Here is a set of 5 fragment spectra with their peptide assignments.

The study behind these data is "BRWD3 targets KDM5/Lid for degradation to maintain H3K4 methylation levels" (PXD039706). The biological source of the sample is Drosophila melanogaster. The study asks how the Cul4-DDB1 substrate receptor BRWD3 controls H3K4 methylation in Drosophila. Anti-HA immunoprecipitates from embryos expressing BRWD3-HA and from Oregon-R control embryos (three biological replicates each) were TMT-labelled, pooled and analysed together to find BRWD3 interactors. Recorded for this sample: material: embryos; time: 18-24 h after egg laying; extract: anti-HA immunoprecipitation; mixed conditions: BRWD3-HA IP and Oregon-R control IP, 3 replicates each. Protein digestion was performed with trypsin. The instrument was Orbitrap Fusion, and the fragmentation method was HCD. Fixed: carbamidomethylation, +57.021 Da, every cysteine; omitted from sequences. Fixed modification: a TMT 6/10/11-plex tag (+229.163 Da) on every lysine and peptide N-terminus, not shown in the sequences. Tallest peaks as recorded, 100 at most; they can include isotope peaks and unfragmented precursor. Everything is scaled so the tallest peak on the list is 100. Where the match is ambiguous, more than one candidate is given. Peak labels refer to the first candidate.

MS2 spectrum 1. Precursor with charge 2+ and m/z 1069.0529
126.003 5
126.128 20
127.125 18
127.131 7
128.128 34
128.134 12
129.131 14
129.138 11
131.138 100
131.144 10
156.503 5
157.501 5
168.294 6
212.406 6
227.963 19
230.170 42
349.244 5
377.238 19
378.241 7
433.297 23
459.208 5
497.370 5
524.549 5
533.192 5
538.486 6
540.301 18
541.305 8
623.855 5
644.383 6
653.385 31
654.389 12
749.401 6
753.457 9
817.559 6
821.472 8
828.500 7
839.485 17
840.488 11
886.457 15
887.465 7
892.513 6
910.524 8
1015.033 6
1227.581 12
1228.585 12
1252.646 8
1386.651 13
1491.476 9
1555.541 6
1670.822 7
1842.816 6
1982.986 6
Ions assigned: 433.30 (y2), 749.40 (y5), 886.46 (y6), 1227.58 (y9), 377.24 (b1), 540.30 (b2), 653.39 (b3), 839.49 (b5), 910.52 (b6), 821.47 (b5-18), 892.51 (b6-18), 349.24 (a1), 230.17 (tag ion), 126.13 (tag reporter), 127.13 (tag reporter), 127.13 (tag reporter), 128.13 (tag reporter), 128.13 (tag reporter), 129.13 (tag reporter), 129.14 (tag reporter), 131.14 (tag reporter), 131.14 (tag reporter), 378.24 (b1 iso1), 541.31 (b2 iso1), 654.39 (b3 iso1), 840.49 (b5 iso1), 887.47 (y6 iso1), 1228.59 (y9 iso1)
Leading candidate: FYLVSAPEDHSNDGK
Probability correct: 99%
Elemental formula: C90[13C]8H147N21[15N]2O30; Precursor error: +0.9 ppm; From protein: RE02040p (TwdlY, Q8IR10)

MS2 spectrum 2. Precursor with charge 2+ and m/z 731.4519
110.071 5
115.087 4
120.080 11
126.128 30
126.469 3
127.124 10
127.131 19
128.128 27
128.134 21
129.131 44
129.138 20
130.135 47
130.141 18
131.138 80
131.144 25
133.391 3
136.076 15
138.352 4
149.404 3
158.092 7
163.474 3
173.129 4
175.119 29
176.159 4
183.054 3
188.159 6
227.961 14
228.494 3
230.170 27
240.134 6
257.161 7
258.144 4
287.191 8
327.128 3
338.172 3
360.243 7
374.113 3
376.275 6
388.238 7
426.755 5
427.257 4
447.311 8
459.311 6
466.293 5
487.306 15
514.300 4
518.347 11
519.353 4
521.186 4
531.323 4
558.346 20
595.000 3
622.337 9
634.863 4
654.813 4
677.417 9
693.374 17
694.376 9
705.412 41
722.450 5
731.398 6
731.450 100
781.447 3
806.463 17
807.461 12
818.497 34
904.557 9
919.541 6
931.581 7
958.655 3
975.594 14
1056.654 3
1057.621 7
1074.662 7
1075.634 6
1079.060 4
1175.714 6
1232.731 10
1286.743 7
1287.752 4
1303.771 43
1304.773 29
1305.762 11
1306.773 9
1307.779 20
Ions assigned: 175.12 (y1), 531.32 (y5), 904.56 (y8), 975.59 (y9), 1074.66 (y10), 1175.71 (y11), 287.19 (b1), 388.24 (b2), 487.31 (b3), 558.35 (b4), 705.41 (b5), 818.50 (b6), 931.58 (b7), 1075.63 (b9), 158.09 (y1-17), 257.16 (y2-17), 514.30 (y5-17), 1056.65 (y10-18), 1057.62 (b9-18), 360.24 (a2), 459.31 (a3), 677.42 (a5), 722.45 (precursor-18(2+)), 731.45 (precursor(2+)), 240.13 (int. IGS-18), 258.14 (int. IGS), 120.08 (F immonium), 230.17 (tag ion), 126.13 (tag reporter), 127.12 (tag reporter), 127.13 (tag reporter), 128.13 (tag reporter), 128.13 (tag reporter), 129.13 (tag reporter), 129.14 (tag reporter), 130.14 (tag reporter), 130.14 (tag reporter), 131.14 (tag reporter), 131.14 (tag reporter)
Leading candidate: GTVAFIIGSLVR
Probability correct: 99%
Elemental formula: C65[13C]4H117N16[15N]O17; Precursor error: -1.7 ppm

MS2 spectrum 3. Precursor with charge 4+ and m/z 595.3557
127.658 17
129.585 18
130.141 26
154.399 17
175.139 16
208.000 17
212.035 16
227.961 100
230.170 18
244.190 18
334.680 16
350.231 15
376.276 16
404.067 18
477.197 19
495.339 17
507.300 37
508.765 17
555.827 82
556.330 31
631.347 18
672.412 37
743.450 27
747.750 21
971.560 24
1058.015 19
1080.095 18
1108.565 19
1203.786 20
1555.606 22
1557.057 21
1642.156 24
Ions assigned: 376.28 (y1), 507.30 (y7(2+)), 555.83 (y8(2+)), 672.41 (b4), 743.45 (b5), 971.56 (b7), 230.17 (tag ion), 130.14 (tag reporter), 556.33 (y8(2+) iso1)
Leading candidate: TLIDALDAILPPARPTDK
Probability correct: 90%
Elemental formula: C102[13C]8H186N24[15N]2O31; Precursor error: -2.1 ppm; From protein: Elongation factor 1-alpha 1 (eEF1alpha1, P08736)

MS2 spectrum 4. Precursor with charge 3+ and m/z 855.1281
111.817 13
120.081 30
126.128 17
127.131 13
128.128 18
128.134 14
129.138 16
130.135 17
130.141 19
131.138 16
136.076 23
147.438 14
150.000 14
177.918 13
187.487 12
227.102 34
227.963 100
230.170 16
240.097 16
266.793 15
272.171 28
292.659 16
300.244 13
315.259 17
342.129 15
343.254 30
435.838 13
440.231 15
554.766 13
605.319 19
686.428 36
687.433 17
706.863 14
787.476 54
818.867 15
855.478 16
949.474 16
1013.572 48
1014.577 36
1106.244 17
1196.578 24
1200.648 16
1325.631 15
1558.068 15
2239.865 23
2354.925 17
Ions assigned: 272.17 (y2), 605.32 (y4), 1196.58 (y9), 343.25 (b1), 686.43 (b4), 787.48 (b5), 1013.57 (b7), 315.26 (a1), 120.08 (F immonium), 136.08 (Y immonium), 230.17 (tag ion), 126.13 (tag reporter), 127.13 (tag reporter), 128.13 (tag reporter), 128.13 (tag reporter), 129.14 (tag reporter), 130.14 (tag reporter), 130.14 (tag reporter), 131.14 (tag reporter), 687.43 (b4 iso1), 1014.58 (b7 iso1)
Leading candidate: LLTETPEILQQQYATFWPR
Probability correct: 90%
Elemental formula: C117[13C]4H184N27[15N]O33; Precursor error: -2.4 ppm; From protein: Exportin-2 (Cse1, Q9XZU1)

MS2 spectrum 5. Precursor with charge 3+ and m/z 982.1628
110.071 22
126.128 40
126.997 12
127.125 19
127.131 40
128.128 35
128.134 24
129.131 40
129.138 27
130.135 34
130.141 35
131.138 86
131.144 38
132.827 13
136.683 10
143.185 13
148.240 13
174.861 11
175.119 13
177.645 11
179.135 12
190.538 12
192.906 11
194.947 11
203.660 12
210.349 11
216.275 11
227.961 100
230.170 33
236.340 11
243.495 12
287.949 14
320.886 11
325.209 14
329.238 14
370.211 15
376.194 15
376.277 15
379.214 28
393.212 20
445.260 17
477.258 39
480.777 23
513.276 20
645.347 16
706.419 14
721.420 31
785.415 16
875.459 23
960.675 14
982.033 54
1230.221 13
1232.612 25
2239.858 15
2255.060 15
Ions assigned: 175.12 (y1), 376.19 (y3), 875.46 (y8), 1232.61 (y11), 329.24 (b1), 785.42 (b5), 393.21 (b5(2+)), 477.26 (b7(2+)), 721.42 (b5-64), 110.07 (H immonium), 230.17 (tag ion), 126.13 (tag reporter), 127.13 (tag reporter), 127.13 (tag reporter), 128.13 (tag reporter), 128.13 (tag reporter), 129.13 (tag reporter), 129.14 (tag reporter), 130.14 (tag reporter), 130.14 (tag reporter), 131.14 (tag reporter), 131.14 (tag reporter)
Leading candidate: VAM[Oxidation]THPAAVTTCNLDLEGLITDSNR
Probability correct: 90%
Elemental formula: C120[13C]4H207N34[15N]O43S2; Precursor error: +1.1 ppm